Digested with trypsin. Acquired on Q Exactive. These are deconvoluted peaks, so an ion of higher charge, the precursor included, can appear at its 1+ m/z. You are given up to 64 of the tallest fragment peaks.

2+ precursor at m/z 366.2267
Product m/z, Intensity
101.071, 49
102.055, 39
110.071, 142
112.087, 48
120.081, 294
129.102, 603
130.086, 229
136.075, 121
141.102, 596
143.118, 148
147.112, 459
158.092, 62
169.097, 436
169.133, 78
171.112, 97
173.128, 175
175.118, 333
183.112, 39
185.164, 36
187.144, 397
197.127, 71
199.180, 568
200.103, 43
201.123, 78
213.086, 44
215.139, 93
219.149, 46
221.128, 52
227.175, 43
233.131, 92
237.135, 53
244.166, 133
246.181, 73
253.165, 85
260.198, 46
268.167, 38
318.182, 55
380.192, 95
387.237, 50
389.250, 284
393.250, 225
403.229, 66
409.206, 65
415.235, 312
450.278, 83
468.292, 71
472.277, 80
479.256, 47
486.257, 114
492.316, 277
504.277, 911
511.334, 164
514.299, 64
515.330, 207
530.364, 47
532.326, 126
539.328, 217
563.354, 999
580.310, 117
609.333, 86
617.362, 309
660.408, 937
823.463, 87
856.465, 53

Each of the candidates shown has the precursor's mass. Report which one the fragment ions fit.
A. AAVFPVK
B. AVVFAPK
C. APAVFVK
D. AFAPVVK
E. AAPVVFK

C, that is, APAVFVK.

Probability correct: 99%
Assigned peaks: 563.354 -> y5, 660.408 -> y6, 129.102 -> y1-H2O, 141.102 -> a2, 147.112 -> y1, 169.097 -> b2, 415.235 -> PAVF internal, 120.081 -> immonium F, 492.316 -> y4, 130.086 -> y1-NH3, 393.250 -> y3, 246.181 -> y2, 514.299 -> PAVFV internal, 318.182 -> AVF internal, 268.167 -> PAV internal